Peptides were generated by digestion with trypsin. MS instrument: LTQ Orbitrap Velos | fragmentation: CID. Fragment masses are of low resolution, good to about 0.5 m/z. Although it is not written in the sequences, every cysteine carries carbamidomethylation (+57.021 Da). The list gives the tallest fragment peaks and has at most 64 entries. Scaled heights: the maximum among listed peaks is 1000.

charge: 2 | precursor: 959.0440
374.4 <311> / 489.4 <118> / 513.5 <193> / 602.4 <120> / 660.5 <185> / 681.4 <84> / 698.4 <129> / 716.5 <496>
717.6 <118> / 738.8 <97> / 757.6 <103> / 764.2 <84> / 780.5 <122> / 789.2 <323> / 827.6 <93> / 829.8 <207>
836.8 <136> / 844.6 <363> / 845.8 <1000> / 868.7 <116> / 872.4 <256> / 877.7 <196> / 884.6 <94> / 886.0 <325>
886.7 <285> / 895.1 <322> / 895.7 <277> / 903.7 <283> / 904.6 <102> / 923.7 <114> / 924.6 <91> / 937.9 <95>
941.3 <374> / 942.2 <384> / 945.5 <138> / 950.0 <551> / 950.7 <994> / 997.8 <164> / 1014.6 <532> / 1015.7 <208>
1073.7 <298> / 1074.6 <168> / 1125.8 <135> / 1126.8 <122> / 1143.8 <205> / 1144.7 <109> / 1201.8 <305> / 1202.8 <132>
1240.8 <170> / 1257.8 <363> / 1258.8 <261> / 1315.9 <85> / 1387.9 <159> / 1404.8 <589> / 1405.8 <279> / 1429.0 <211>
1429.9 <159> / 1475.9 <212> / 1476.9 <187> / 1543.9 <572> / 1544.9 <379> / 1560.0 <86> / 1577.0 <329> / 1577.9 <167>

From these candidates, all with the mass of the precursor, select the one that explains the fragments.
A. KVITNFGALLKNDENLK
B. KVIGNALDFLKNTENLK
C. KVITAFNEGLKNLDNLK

The peptide is KVITAFNEGLKNLDNLK (C). Matched b and y ion counts: 11 for A, 9 for B and 25 for C.

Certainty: confident
Matched peaks:
374.4,y3
489.4,y4
513.5,b5
602.4,y5
660.5,b6
698.4,y6-H2O
716.5,y6
717.6,y6 iso1
757.6,b7-NH3
789.2,y14(2+)
829.8,b15(2+)
844.6,y7
845.8,y15(2+)
886.0,b16(2+) or y16-H2O(2+)
895.1,y16(2+)
903.7,b8
904.6,b8 iso1
950.0,p-H2O(2+)
1014.6,y9
1015.7,y9 iso1
1073.7,b10
1074.6,b10 iso1
1143.8,y10
1144.7,y10 iso1
1201.8,b11
1202.8,b11 iso1
1240.8,y11-NH3
1257.8,y11
1258.8,y11 iso1
1315.9,b12
1404.8,y12
1405.8,y12 iso1
1429.0,b13
1429.9,b13 iso1
1475.9,y13
1476.9,y13 iso1
1543.9,b14
1544.9,b14 iso1
1577.0,y14
1577.9,y14 iso1